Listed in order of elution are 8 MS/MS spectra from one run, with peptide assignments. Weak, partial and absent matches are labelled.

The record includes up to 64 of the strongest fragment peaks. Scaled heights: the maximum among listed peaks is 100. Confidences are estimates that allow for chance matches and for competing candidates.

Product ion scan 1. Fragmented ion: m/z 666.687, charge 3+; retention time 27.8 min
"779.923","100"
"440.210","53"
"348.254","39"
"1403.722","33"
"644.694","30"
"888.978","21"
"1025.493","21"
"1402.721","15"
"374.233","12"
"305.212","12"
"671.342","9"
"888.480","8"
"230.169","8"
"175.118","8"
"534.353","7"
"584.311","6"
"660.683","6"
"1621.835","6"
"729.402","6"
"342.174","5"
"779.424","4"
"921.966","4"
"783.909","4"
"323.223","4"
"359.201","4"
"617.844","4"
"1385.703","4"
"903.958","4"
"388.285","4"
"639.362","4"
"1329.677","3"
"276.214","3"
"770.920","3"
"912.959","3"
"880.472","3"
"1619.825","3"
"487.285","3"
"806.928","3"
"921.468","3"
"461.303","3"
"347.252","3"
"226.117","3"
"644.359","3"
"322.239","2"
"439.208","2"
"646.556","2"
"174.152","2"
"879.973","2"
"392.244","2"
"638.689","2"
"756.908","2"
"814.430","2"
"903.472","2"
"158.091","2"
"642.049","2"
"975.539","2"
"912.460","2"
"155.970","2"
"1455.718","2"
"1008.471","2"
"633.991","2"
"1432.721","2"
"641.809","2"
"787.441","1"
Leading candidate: no peptide assigned

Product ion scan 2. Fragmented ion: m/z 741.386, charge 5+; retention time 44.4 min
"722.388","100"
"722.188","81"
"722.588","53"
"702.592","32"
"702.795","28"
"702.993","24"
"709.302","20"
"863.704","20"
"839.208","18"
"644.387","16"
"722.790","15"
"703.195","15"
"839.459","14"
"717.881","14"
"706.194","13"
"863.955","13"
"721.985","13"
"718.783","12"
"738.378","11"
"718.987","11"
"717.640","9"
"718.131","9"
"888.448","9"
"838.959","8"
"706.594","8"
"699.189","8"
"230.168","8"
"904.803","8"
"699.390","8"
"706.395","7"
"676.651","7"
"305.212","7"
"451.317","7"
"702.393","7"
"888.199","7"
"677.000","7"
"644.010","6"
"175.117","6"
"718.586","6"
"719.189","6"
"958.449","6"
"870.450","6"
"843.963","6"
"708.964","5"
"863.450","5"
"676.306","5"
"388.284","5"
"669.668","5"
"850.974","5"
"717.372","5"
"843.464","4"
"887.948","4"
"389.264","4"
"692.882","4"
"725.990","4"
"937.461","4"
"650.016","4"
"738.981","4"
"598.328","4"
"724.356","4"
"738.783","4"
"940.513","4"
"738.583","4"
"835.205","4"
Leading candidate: no confident match

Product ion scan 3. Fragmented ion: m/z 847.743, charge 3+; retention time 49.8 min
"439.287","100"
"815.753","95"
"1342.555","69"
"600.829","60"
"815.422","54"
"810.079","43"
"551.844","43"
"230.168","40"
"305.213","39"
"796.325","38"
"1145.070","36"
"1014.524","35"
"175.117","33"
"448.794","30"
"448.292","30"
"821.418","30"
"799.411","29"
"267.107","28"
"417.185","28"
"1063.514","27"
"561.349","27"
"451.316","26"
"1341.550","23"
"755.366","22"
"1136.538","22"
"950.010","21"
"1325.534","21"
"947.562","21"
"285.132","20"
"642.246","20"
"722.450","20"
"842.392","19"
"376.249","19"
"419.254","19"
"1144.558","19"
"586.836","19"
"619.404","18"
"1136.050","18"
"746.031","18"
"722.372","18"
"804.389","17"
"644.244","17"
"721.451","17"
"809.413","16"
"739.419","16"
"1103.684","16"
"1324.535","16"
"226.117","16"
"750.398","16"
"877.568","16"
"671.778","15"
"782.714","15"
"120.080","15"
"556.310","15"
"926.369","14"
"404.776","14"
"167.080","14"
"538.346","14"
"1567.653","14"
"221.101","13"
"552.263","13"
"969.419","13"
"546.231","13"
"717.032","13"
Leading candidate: no peptide assigned

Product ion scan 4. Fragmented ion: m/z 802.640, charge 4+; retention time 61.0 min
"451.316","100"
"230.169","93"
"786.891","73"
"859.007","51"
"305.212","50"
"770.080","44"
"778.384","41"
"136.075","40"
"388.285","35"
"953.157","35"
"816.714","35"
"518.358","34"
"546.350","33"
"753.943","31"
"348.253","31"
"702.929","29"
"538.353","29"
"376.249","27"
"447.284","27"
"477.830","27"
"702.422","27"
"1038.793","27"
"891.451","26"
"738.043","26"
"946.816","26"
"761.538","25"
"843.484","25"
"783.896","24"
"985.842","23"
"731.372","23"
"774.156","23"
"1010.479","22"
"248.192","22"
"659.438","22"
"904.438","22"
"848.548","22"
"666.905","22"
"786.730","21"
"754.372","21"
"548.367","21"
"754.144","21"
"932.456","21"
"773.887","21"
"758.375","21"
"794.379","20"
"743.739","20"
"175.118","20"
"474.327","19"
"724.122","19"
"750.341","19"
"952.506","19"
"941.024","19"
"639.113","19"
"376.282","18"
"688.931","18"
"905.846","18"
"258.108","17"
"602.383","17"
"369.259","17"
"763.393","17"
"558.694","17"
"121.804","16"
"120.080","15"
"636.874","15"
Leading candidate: unassigned

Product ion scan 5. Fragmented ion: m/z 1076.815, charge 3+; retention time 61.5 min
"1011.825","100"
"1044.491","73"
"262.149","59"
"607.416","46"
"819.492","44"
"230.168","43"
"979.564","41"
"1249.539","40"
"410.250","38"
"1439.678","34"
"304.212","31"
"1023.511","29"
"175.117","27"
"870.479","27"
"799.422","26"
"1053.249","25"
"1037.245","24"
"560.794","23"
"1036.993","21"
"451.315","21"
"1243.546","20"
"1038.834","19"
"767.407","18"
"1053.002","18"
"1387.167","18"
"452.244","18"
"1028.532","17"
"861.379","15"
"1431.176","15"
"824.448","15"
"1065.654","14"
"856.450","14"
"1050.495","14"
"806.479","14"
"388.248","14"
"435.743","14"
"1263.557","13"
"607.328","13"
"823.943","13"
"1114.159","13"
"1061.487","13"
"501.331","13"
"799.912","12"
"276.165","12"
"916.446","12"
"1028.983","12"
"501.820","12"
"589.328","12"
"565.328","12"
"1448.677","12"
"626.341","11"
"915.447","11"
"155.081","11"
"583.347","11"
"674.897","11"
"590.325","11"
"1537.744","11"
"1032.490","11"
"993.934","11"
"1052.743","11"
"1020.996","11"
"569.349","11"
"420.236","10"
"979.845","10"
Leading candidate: not identified

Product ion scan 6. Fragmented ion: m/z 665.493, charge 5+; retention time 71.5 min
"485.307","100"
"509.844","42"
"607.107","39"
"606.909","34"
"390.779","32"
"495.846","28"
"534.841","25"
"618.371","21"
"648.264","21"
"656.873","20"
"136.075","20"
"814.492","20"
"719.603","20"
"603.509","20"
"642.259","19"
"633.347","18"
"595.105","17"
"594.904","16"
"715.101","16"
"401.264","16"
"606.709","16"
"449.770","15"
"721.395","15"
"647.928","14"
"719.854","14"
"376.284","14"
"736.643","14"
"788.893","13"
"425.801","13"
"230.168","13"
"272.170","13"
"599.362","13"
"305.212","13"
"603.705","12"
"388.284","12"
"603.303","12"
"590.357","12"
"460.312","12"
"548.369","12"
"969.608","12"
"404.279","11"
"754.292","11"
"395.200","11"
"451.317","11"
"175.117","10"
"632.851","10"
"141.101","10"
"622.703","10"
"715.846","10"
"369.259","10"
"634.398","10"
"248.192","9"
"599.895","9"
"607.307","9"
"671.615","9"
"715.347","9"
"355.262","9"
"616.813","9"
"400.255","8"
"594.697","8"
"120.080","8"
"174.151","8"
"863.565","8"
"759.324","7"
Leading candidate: not identified

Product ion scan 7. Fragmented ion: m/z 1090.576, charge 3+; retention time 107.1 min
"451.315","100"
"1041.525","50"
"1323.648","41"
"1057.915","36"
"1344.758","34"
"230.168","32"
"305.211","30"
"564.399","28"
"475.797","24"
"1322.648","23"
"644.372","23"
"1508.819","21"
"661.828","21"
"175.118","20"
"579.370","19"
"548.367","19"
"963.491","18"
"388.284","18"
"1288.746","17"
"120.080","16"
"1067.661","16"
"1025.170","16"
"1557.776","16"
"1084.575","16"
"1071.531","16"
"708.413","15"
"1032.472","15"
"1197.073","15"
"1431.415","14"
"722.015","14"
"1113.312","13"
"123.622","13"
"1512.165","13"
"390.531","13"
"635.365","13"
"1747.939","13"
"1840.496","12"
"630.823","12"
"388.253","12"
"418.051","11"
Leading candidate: unknown

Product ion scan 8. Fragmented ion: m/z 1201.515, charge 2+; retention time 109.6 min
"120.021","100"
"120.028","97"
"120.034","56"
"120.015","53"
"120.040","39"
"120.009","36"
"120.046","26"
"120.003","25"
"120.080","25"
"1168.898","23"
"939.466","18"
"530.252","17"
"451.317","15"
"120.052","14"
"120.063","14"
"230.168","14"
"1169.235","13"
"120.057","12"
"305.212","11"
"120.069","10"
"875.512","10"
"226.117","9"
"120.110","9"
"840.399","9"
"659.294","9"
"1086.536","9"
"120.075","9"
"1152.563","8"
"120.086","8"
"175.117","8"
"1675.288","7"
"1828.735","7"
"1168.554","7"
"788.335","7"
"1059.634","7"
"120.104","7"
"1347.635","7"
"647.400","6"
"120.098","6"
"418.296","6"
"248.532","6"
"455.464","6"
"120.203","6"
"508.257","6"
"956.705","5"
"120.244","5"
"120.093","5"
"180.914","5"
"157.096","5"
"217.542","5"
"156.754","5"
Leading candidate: none found

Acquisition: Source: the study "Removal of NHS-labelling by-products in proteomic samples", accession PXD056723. Species in the dataset: Homo sapiens and Bos taurus. Experimental condition: strain: Expi293; material: cell line tryptic peptides; treatment: pooled quench conditions; extract: phosphopeptide enriched (Zr IMAC); pooled channels: Tris, hydroxylamine, methylamine quench. Digestion was done with trypsin. Fragmentation: HCD; instrument: Orbitrap Ascend.